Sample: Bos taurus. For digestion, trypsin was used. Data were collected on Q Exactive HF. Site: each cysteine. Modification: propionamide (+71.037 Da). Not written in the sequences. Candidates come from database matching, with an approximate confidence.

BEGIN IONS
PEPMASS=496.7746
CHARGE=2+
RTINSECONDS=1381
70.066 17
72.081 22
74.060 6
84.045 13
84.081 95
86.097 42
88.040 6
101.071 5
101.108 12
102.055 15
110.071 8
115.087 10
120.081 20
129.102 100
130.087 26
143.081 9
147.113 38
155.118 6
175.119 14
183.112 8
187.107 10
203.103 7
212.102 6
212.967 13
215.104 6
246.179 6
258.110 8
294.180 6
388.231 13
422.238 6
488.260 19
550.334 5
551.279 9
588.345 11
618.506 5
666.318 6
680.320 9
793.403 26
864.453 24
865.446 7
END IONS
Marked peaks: 147.113 y1 +K | 294.180 y2 +F | 422.238 y4 +AG | 551.279 y5 +E | 680.320 y6 +E | 793.403 y7 +L | 864.453 y8 +A | 129.102 y1-H2O | 130.087 y1-NH3 | 183.112 b2-NH3 | 101.108 a1 | 488.260 prec-NH3++ | 84.045 immonium E-H2O | 84.081 immonium K-NH3 | 86.097 immonium L/I | 102.055 immonium E | 120.081 immonium F
Shortlist:
* KALEEAGFK	0.99
Modifications: none; Formula: C45H73N11O14; Calculated mass: 991.5338 Da; Matched intensity: 69%; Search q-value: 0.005; Source protein: Calpain-2 catalytic subunit (CAPN2, Q27971); Protein positions: 629-637; Neutral mass: 991.535 Da; Order taken from the database: A6-G7